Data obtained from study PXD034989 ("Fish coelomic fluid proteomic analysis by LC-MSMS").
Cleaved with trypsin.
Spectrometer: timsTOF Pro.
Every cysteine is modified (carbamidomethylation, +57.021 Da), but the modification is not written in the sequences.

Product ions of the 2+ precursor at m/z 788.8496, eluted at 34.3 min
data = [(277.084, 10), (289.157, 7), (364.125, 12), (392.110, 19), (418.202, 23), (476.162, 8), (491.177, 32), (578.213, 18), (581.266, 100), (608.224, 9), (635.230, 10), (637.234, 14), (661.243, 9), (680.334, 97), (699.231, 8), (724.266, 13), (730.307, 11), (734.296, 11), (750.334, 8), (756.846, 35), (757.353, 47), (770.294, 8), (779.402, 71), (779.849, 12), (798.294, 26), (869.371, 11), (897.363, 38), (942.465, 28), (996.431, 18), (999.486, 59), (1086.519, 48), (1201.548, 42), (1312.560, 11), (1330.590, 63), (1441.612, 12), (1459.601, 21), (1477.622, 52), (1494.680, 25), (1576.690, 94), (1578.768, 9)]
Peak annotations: y2 = 289.16, y3 = 418.20, y4 = 581.27, y5 = 680.33, y6 = 779.40, y7 = 942.47, y8 = 999.49, y9 = 1086.52, y10 = 1201.55, y11 = 1330.59, y12 = 1477.62, b4 = 491.18, b5 = 578.21, b6 = 635.23, b7 = 798.29, b8 = 897.36, b9 = 996.43, y12-H2O = 1459.60, y12-H2O++ = 730.31, b7-CH4SO = 734.30, a8 = 869.37, p-CH4SO++ = 756.85, p-H2O++ = 779.85, p = 1576.69, int(M[+15.9949]E) = 277.08, int(M[+15.9949]ED) = 392.11, p-CH4SO++ M+1 = 757.35
Top hit: VM[+15.9949]EDSGYVVYENR (near certain, 99%)
Elemental formula: C67H101N17O25S
Error: -1.8 ppm
Intensity explained: 87%
Backbone bonds with an ion: 11 of 12
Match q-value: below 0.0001